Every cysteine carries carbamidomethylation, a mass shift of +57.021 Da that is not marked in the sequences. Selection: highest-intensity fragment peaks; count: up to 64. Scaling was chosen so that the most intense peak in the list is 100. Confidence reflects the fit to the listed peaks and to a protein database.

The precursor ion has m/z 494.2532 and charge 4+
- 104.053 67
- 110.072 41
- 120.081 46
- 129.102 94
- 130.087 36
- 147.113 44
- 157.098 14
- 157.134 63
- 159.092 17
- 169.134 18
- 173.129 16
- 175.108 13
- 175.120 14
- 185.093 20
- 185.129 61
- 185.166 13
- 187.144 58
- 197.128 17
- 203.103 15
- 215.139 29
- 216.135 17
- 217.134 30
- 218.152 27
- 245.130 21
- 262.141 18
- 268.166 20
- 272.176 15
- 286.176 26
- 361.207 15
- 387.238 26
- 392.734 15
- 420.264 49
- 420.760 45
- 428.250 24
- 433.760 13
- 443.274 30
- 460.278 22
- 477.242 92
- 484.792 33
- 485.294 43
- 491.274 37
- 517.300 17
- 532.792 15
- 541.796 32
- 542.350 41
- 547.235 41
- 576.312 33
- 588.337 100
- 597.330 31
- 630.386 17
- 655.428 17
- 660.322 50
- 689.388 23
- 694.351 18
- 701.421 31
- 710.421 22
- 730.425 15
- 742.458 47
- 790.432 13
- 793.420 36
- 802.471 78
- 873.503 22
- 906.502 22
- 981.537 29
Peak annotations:
147.113	y1+
262.141	y2+
361.207	y3+
460.278	y4+
597.330	y5+
710.421	y6+
433.760	y8++
981.537	y9+
491.274	y9++
541.796	y10++
216.135	b2+
547.235	b5+
660.322	b6+
129.102	y1-H2O+
130.087	y1-NH3+
532.792	y10-H2O++
104.053	immonium M
110.072	immonium H
Possible sequences:
#1 SKESDIMTTN[Deamidated]GVIHVVDK (confidence 99%)
PTMs: deamidation on N10
Elemental formula: C83H140N22O31S
Precursor error: +3.1 ppm
Backbone bonds with an ion: 12 of 17
From protein: Periostin (Postn, Q62009)
Measured neutral mass: 1972.984 Da
Order not fixed by the main ion series: S1-K2, E3-D5, M7-T8, G11-V12

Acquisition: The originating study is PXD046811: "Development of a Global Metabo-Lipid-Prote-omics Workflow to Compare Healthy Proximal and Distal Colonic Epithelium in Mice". The sample originates from Mus musculus. Recorded for this sample: genotype: wild type; health: healthy. The proteins had been digested by trypsin. Fragment spectra were generated by HCD and measured on Q Exactive HF-X.